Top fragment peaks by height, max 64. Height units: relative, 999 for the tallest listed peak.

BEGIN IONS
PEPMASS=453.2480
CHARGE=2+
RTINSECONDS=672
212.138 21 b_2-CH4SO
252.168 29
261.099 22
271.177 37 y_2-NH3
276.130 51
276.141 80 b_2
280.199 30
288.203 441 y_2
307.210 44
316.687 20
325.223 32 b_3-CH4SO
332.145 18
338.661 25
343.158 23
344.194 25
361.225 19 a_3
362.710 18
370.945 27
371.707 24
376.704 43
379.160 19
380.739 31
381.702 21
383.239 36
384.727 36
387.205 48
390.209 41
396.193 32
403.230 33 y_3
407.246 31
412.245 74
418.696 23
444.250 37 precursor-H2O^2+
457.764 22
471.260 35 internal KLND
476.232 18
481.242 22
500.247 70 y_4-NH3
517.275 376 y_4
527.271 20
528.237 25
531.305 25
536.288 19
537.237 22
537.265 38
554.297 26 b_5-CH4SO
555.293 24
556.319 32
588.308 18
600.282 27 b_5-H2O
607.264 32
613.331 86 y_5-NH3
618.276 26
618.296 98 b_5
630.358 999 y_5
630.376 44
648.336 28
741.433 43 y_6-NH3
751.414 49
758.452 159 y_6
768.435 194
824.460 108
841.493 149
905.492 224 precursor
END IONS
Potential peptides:
1. M(ox)KLNDLR (confidence 99%)
Modified residues: oxidation on M1; Molecular formula: C37H68N12O12S; Calculated mass: 904.4800 Da; Error: +1.6 ppm; Backbone bonds with an ion: 5 of 6; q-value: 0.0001; Observed mass: 904.481 Da

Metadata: Sample source (organism): Brucella abortus. The sample: material: cell lysate; extract: Strep-tag affinity pull-down of MpcA (MagStrep XT beads). Digestion was done with trypsin. The experiment used timsTOF Pro as its mass spectrometer.